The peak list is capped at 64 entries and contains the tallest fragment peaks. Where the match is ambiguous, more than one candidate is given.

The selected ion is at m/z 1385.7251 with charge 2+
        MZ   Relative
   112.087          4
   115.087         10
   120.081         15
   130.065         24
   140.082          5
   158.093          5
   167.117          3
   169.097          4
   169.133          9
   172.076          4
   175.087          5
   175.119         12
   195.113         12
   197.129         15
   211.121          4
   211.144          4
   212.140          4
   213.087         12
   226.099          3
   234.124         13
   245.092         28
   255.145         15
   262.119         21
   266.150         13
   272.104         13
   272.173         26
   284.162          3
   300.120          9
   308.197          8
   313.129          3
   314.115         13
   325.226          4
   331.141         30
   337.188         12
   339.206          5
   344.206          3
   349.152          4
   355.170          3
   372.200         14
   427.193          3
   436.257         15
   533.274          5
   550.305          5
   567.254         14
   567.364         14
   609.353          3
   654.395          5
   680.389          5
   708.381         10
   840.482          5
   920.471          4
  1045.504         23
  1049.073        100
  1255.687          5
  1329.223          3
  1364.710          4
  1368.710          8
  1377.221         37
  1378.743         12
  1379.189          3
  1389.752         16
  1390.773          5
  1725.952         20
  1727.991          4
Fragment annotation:
1049.073	y20++
1377.221	parent-NH3++
331.141	b3-H2O
245.092	b2-NH3
272.173	y2
1045.504	b10
262.119	b2
1725.952	y16
1389.752	y12
120.081	Imm-F
197.129	internal PV
436.257	internal PPLQ
255.145	y2-NH3
567.364	y5
372.200	internal SGAR
234.124	a2
266.150	internal PPA
337.188	internal PPAA
195.113	internal PP
175.119	y1
213.087	internal PD
300.120	internal PDS
169.133	internal PV-CO
308.197	internal PPL
158.093	y1-NH3
840.482	y7
654.395	y6
339.206	internal PLQ
211.144	internal LP
112.087	Imm-R-NH3
349.152	b3
169.097	internal PA
284.162	internal SPV
167.117	internal PP-CO
Sequence: NFSLPDSGARPPAAPPLQNWSPVVPR
Match confidence: 90%
Molecular formula: C126H192N36O35; Mass error: +0.2 ppm; Intensity explained: 73%; From protein: KN motif and ankyrin repeat domain-containing protein 4 (KANK4, Q5T7N3); Location: 72-97; Organism: Homo sapiens; Neutral mass: 2769.436 Da; Residues the ladder does not order: N1-F2, L4-D6, S7-R10, P11-A14, P15-N19, P22-V24

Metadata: Sample species: Homo sapiens. The digestion used trypsin. Fragmentation was carried out by HCD.